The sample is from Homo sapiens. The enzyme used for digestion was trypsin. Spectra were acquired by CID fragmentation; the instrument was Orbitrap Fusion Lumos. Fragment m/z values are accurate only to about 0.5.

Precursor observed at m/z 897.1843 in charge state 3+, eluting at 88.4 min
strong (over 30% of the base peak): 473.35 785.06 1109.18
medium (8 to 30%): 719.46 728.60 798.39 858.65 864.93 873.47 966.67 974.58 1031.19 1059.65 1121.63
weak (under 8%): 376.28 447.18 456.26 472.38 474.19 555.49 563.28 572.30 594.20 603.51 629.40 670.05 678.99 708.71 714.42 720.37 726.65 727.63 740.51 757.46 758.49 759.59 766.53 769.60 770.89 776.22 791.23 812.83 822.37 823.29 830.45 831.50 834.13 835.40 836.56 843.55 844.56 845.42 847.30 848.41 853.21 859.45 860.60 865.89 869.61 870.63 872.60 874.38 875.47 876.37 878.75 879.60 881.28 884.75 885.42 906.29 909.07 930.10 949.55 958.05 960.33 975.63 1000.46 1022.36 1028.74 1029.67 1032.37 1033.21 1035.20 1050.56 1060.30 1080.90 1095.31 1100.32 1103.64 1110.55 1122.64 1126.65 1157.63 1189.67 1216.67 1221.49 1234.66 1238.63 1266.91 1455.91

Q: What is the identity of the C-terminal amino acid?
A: K (lysine).

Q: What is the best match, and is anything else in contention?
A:
1. [+229.1629]-K[+229.1629]VASPSPSGSVLFTDEGVPK[+229.1629] (prob. 99%)

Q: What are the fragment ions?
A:
376.28: y(1)
473.35: y(2)
474.19: y(2) isotope
555.49: y(3)-NH3
629.40: y(4)
678.99: b(10)(2+)
719.46: b(11)-H2O(2+)
728.60: b(11)(2+)
758.49: y(5)
759.59: y(5) isotope
785.06: b(12)(2+)
831.50: y(14)(2+)
844.56: b(4)
845.42: b(4) isotope
858.65: b(13)(2+)
873.47: y(6)
874.38: y(6) isotope
909.07: b(14)(2+)
966.67: b(15)(2+)
974.58: y(7)
975.63: y(7) isotope
1028.74: b(6)
1029.67: b(6) isotope
1031.19: b(16)(2+)
1059.65: b(17)(2+)
1103.64: y(8)-H2O
1109.18: b(18)(2+)
1121.63: y(8)
1122.64: y(8) isotope
1234.66: y(9)

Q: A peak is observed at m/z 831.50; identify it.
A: m/z 831.50 is identified as y(14)(2+), representing the last 14 residues (PSGSVLFTDEGVPK), charge 2+.